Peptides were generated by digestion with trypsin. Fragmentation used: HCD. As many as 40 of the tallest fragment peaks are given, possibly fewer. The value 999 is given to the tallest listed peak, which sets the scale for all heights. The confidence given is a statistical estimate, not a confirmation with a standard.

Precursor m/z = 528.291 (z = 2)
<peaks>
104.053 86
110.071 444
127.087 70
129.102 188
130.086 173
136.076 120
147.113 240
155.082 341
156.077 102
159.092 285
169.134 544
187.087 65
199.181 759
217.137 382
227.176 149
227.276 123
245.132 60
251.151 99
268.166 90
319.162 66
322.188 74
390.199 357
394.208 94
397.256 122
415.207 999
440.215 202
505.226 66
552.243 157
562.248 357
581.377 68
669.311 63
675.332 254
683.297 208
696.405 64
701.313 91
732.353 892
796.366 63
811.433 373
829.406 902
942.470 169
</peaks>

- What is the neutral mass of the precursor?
  Evaluating 2 × (m/z − 1.00728) gives 1054.567 Da.

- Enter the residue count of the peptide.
  A total of 11 residues.

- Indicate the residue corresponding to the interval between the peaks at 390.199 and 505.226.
  The gap is 115.027, which matches aspartate (D), residue mass 115.027.

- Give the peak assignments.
  127.087 (internal PG-CO) | 129.102 (y_1-H2O) | 130.086 (y_1-NH3) | 147.113 (y_1) | 155.082 (internal PG) | 199.181 (a_2) | 227.176 (b_2) | 268.166 (internal IPG) | 319.162 (y_3) | 390.199 (y_4) | 415.207 (y_9^2+) | 440.215 (internal PGLGD) | 505.226 (y_5) | 562.248 (y_6) | 675.332 (y_7) | 732.353 (y_8) | 829.406 (y_9)

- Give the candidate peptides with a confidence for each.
  IIPGLGDAGDK (0.99)

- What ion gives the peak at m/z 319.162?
  Identity of m/z 319.162: y_3 - the last 3 residues (GDK), charge 1+.

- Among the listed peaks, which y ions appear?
  y1, y3, y4, y5, y6, y7, y8 and y9.

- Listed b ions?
  b2.

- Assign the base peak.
  At m/z 415.207: y_9^2+, corresponding to the last 9 residues (PGLGDAGDK), charge 2+.